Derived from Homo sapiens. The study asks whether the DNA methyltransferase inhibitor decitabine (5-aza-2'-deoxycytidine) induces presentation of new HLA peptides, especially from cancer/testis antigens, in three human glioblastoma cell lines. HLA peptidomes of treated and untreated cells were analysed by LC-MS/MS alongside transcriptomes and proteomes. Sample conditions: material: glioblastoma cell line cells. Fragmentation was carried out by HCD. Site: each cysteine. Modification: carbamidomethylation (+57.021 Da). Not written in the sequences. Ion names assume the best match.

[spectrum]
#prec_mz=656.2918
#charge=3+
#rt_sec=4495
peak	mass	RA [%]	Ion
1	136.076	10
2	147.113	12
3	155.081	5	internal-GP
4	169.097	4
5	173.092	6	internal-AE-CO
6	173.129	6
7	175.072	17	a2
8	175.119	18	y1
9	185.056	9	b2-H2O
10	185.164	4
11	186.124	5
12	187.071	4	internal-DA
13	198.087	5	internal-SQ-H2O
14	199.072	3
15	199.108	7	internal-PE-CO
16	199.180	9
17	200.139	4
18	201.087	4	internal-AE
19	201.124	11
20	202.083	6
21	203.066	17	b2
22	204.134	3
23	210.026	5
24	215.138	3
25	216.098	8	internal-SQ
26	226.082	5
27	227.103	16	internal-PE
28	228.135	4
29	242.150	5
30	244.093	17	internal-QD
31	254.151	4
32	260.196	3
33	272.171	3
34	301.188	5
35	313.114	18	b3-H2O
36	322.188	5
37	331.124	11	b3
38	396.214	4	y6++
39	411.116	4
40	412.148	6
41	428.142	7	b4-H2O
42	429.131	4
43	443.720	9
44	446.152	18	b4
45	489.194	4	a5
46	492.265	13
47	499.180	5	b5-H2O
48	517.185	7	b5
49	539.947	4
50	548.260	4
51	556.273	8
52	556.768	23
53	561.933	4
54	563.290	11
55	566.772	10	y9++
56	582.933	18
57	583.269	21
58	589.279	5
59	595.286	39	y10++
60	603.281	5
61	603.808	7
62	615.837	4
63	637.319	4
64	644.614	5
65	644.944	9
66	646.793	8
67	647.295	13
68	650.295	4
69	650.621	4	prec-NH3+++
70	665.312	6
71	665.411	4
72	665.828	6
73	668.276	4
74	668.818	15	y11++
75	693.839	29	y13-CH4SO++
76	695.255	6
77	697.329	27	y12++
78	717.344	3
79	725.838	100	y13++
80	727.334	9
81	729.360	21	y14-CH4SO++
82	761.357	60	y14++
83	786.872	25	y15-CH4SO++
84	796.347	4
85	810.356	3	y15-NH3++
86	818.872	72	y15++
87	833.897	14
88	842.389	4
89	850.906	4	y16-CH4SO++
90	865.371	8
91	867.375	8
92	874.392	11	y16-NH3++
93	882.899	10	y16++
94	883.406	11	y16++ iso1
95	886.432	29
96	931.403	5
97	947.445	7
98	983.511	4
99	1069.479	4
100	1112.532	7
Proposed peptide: DSQDAGGFGPEDRLM[Oxidation]AER
Probability: 0.99
Also possible: none
Modified residues: oxidation on M15; Precursor mass error: +2.5 ppm; Matched intensity: 59%; Source protein: Plectin (PLEC, Q15149); Location: 1076-1093; Observed mass: 1965.854 Da; Residues whose order the peaks leave open: D1-S2, P10-D12, R13-E17